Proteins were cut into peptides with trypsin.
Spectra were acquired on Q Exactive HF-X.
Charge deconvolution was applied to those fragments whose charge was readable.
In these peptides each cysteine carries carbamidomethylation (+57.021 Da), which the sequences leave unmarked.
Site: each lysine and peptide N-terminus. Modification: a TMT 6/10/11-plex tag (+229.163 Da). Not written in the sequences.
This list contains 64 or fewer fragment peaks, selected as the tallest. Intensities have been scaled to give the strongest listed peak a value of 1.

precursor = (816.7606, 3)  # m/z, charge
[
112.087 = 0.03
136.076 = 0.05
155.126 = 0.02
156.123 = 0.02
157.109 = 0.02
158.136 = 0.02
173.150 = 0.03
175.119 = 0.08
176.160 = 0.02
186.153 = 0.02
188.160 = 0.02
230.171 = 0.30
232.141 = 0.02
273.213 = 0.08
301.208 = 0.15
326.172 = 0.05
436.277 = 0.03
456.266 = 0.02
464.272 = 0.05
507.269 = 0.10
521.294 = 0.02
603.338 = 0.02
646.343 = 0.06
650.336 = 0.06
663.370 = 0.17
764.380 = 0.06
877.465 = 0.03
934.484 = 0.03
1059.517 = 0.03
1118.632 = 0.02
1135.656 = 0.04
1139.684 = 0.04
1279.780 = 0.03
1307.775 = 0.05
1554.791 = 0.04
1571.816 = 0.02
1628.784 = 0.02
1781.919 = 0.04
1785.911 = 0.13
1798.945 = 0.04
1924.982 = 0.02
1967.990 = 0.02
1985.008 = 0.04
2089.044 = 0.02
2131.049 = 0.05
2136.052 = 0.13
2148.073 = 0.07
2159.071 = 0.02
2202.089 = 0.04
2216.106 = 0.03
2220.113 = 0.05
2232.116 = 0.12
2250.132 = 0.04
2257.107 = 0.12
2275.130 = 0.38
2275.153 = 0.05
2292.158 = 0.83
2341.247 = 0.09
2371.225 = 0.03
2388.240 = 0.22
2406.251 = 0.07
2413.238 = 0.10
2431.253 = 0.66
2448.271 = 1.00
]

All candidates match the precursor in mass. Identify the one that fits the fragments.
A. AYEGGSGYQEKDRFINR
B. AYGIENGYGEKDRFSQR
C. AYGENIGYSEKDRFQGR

C, AYGENIGYSEKDRFQGR.

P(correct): 99%
Identified fragments:
112.087: imm. R-NH3
136.076: imm. Y
157.109: y1-H2O
175.119: y1
230.171: cleaved tag
232.141: y2
273.213: a1
301.208: b1
436.277: a2
464.272: b2
507.269: y4
521.294: b3
646.343: y5-NH3
650.336: b4
663.370: y5
764.380: b5
877.465: b6
934.484: b7
1118.632: y7-NH3
1135.656: y7
1554.791: y11-NH3
1571.816: y11
1781.919: y13-NH3
1785.911: b12
1798.945: y13
1924.982: b13-NH3
1967.990: y15-NH3
1985.008: y15
2131.049: y16-NH3
2148.073: y16
2448.271: precursor